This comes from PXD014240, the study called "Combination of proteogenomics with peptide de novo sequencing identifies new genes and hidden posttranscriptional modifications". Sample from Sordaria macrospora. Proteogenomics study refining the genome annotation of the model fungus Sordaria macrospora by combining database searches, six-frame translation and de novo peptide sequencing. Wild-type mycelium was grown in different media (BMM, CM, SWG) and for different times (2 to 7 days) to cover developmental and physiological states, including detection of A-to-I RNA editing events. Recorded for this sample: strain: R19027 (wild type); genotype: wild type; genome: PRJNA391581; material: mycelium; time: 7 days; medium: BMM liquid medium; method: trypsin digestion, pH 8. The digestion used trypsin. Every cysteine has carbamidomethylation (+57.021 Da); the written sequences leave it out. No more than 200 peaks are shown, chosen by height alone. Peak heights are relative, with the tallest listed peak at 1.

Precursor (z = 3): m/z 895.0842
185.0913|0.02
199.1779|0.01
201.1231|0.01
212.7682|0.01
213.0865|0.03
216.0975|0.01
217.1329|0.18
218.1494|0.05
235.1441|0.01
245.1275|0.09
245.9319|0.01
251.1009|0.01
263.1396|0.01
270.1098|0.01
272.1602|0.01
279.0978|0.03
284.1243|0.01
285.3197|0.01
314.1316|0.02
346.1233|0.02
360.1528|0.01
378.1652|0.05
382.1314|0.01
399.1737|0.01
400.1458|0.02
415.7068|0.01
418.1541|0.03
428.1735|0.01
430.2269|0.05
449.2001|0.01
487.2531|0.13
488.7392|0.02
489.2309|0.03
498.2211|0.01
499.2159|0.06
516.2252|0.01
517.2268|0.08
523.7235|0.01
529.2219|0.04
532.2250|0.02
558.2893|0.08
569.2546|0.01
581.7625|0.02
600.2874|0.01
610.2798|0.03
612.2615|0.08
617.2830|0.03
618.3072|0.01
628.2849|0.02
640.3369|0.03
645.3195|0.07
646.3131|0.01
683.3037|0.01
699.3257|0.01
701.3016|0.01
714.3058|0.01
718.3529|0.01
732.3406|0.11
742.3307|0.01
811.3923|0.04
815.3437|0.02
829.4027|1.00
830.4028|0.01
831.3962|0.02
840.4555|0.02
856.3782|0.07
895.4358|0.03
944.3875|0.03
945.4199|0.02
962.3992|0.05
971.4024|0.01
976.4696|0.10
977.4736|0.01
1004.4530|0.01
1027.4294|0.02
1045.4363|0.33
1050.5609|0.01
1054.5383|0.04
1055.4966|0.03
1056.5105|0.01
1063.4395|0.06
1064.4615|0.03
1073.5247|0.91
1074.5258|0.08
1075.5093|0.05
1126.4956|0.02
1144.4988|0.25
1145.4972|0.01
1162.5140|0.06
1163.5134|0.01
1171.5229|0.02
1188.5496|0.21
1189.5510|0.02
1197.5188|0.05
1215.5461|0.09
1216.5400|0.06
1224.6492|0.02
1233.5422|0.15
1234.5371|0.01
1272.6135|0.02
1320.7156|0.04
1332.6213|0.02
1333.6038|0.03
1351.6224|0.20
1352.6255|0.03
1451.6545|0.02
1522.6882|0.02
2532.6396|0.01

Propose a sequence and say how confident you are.
TGGSDVSQTETVAVYDPFPSSAGPDAK (99%)

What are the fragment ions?
y9 829.4027 | y11 1073.5247 | b11-H2O 1045.4363 | b12-H2O 1144.4988 | y12 1188.5496 | y13 1351.6224 | PF-CO internal 217.1329 | b13 1233.5422 | y5 487.2531 | y8 732.3406 | y10 976.4696 | b13-H2O 1215.5461 | PF internal 245.1275 | b6 517.2268 | y6 558.2893 | y11 13C 1074.5258 | y7 645.3195 | b6-H2O 499.2159 | b11 1063.4395 | b12 1162.5140 | b13-H2O 13C 1216.5400 | b10 962.3992 | VYD internal 378.1652 | y2 218.1494 | y4 430.2269 | y21-NH3++ 1075.5093 | y9-H2O 811.3923 | DP internal 213.0865 | y13 13C 1352.6255 | a6 489.2309 | b5 418.1541 | y11-H2O 1055.4966 | YD internal 279.0978 | b10-H2O 944.3875 | y13-H2O 1333.6038 | PS internal 185.0913 | b14 1332.6213 | b5-H2O 400.1458 | y12 13C 1189.5510 | b9-H2O 815.3437 | y12-NH3 1171.5229 | y7-NH3 628.2849 | y10++ 488.7392 | b8-H2O 714.3058 | b3 216.0975 | TVA internal 272.1602 | DPF internal 360.1528 | b12-H2O 13C 1145.4972 | AVYD internal 449.2001 | VY internal 263.1396 | GPD internal 270.1098 | PDA internal 284.1243 | YD-CO internal 251.1009 | VY-CO internal 235.1441 | y10 13C 977.4736 | y2-NH3 201.1231 | y9 13C 830.4028 | b13 13C 1234.5371 | b12 13C 1163.5134

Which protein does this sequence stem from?
Acyl-CoA dehydrogenase/oxidase C-terminal domain-containing protein (SMACR_04369, A0A8S8ZDQ1), residues 56 to 82.

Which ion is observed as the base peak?
The m/z 829.4027 peak is y9, meaning the last 9 residues (PSSAGPDAK), charge 1+.

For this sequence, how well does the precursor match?
+0.4 ppm, based on a calculated m/z of 895.0838.